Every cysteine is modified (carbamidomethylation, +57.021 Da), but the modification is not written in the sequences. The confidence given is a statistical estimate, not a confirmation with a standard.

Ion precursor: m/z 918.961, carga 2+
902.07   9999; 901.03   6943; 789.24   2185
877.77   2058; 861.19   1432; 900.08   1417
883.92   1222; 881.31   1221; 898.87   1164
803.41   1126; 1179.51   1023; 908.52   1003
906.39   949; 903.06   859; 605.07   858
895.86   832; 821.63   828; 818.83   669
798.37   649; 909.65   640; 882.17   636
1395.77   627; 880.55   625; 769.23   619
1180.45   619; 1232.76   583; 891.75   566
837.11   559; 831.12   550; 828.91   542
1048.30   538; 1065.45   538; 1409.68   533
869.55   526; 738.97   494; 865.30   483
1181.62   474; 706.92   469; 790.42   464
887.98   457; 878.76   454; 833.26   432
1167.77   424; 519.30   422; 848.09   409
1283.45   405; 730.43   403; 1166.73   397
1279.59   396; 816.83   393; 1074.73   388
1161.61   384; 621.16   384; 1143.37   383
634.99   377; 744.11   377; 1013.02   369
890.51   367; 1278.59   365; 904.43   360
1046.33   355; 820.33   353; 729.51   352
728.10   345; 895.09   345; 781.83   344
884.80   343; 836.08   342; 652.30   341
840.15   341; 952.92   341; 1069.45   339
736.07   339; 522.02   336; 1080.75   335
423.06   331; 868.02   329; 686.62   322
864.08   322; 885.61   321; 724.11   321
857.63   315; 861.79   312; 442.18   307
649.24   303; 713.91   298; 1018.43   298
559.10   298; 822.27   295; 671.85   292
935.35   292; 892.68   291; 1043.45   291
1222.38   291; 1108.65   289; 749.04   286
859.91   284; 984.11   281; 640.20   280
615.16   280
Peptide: VSLQMVNYLALDEADR
Match confidence: 0.99
Elemental formula: C79H129N21O27S; Theoretical neutral mass: 1835.9087 Da; Observed mass: 1835.907 Da
Ions assigned:
605.07 y5
789.24 y7
902.07 y8
1065.45 y9
1179.51 y10
1278.59 y11
1409.68 y12
559.10 b5
935.35 b8
640.20 b6-18
790.42 y7 iso1
903.06 y8 iso1
1180.45 y10 iso1

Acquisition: The protein sample was treated with trypsin for digestion. Fragmentation by CID. MS2 resolution: low (0.5 m/z tolerance).